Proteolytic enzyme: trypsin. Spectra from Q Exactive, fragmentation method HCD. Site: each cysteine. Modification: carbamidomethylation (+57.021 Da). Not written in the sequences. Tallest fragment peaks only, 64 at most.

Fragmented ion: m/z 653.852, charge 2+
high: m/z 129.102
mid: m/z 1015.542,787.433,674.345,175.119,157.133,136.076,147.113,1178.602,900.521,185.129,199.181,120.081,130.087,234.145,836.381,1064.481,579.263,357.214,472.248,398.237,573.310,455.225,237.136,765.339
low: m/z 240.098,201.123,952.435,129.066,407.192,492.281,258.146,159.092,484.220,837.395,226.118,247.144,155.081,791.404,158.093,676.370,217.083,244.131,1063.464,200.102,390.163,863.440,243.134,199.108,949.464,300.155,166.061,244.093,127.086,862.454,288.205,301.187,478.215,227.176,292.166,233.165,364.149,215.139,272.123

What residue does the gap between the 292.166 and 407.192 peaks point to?
Peak-to-peak difference 115.026; matches aspartate (D), residue mass 115.027.

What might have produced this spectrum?
- KYDIITTPAER [99%]

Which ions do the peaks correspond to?
136.08 [Y immonium] | 158.09 [y1-NH3] | 175.12 [y1] | 292.17 [b2] | 300.16 [internal TTP] | 390.16 [b3-NH3] | 407.19 [b3] | 455.23 [y4-NH3] | 472.25 [y4] | 573.31 [y5] | 674.35 [y6] | 787.43 [y7] | 900.52 [y8] | 1015.54 [y9] | 1178.60 [y10]

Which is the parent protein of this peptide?
Membrane protein FAM174B (Fam174b, Q8K064), residues 119 to 129.

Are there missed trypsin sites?
Missed cleavages: 1; C-terminal to K1.

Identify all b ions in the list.
b2 and b3.